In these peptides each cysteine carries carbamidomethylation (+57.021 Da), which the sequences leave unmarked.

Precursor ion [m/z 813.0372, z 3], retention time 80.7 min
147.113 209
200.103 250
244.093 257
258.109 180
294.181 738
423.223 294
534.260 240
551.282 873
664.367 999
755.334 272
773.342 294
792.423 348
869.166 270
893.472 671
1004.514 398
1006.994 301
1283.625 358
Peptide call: AGAEGSSNVFSM[+15.9949]FDQTQIQEFK, probability 90%
PTMs: oxidation on M12; Elemental formula: C105H157N27O38S; Monoisotopic mass: 2436.0904 Da; Explained intensity: 86%; Bonds covered: 10 of 21; Source protein: Myosin regulatory light chain 11 (Myl11, P97457); Taxon: Mus musculus; Precursor neutral mass: 2436.090 Da; Order taken from the database: A1-A3, E4-V9, F10-M12, F13-Q15
Ion assignments:
147.113 209 y1
200.103 250 b3
244.093 257 int DQ
258.109 180 int QE
294.181 738 y2
423.223 294 y3
534.260 240 y4-NH3
551.282 873 y4
664.367 999 y5
755.334 272 b9-H2O
773.342 294 b9
792.423 348 y6
869.166 270 ?
893.472 671 y7
1004.514 398 ?
1006.994 301 ?
1283.625 358 y10

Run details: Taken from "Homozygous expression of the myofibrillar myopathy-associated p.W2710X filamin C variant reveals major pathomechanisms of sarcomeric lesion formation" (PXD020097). The analysed material came from Mus musculus. The sample: material: soleus muscle fiber sarcoplasm, laser-microdissected; extract: tryptic digest. enzyme=trypsin. For these measurements the instrument was Q Exactive.